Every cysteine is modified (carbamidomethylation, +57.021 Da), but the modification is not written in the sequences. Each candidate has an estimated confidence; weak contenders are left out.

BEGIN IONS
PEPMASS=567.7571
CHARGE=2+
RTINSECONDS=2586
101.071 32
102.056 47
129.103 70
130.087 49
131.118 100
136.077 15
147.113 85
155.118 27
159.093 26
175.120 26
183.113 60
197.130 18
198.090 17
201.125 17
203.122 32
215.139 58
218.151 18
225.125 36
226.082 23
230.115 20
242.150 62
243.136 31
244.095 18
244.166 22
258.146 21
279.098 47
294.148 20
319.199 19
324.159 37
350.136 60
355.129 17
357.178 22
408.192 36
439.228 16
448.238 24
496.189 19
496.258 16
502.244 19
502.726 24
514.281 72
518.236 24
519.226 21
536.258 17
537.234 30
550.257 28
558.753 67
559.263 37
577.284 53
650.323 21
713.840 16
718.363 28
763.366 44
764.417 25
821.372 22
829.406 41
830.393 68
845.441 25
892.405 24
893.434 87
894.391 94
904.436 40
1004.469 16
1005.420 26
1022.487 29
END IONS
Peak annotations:
a1 101.07
Imm-E 102.06
y1-H2O 129.10
y1-NH3 130.09
y1 147.11
Imm-W 159.09
y2-NH3 201.13
y2 218.15
b2-NH3 226.08
y3 319.20
b3-NH3 355.13
y4 448.24
parent-H2O++ 558.75
y5 577.28
y6 763.37
y7 892.41
Leading candidate: QNEWEETAK, near certain
Modifications: none
Error: +0.6 ppm
Intensity explained: 27%
Backbone bonds with an ion: 7 of 8
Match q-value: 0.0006
Precursor neutral mass: 1133.500 Da
Stretches of unproven order: Q1-N2

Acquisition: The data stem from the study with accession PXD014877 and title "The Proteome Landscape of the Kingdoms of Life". The sample: organism: Gallus gallus; fraction: high-pH fraction 7. Protease: trypsin. Instrument: Q Exactive (fragmentation by HCD).